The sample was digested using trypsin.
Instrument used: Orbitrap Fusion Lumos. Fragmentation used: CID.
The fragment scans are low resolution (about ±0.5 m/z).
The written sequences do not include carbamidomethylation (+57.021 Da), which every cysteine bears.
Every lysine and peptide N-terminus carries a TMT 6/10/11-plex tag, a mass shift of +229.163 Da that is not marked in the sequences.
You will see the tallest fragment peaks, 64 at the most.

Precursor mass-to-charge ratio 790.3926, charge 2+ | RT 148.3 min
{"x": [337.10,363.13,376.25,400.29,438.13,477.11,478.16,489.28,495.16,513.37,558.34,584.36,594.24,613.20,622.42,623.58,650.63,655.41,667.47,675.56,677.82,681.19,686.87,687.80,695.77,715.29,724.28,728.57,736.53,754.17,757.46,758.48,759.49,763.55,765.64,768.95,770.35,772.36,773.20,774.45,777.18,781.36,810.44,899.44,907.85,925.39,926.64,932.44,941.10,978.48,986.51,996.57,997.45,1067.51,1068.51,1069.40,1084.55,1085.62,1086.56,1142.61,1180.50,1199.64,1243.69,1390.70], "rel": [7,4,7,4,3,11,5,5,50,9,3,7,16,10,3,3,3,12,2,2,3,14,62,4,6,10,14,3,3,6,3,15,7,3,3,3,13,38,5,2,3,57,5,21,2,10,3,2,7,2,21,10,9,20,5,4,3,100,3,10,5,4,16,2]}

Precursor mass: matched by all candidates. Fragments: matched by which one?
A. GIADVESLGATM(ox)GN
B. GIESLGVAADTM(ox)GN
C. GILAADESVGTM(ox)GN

Best fit: C
Matched b and y ions stand at 7 for A, 7 for B and 21 for C.

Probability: 0.99
Peaks accounted for:
337.10 → y3
400.29 → b2
438.13 → y4
477.11 → y5-18
495.16 → y5
513.37 → b3
584.36 → b4
594.24 → y6
655.41 → b5
681.19 → y7
770.35 → b6
781.36 → parent-18(2+)
810.44 → y8
899.44 → b7
925.39 → y9
986.51 → b8
996.57 → y10
1067.51 → y11
1068.51 → y11 13C
1085.62 → b9
1086.56 → b9 13C
1142.61 → b10
1180.50 → y12
1243.69 → b11
1390.70 → b12